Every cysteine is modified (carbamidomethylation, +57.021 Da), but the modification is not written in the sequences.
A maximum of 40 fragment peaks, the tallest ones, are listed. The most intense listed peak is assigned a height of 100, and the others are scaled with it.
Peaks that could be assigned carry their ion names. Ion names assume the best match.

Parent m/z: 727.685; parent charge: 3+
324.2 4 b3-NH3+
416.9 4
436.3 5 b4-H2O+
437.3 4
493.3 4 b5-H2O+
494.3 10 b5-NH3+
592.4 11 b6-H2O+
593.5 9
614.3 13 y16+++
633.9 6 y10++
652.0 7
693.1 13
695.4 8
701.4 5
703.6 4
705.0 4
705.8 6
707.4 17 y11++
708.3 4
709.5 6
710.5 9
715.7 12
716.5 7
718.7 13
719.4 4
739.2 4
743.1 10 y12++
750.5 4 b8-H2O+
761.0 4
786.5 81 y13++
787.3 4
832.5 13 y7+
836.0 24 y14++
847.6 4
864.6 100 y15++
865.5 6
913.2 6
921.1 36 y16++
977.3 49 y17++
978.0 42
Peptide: QVILGVSAFNCCPETDSKR, probability 0.99
Molecular formula: C91H149N27O31S2
Calculated mass: 2180.0354 Da
Observed mass: 2180.033 Da
Order not fixed by the main ion series: Q1-V2, N10-C12, P13-R19

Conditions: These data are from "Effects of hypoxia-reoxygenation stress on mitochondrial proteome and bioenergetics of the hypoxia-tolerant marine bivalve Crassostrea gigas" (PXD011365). Taxonomy: Magallana gigas. The peptides come from proteins digested with trypsin. Fragments were measured at unit resolution, so match them within 0.5 m/z.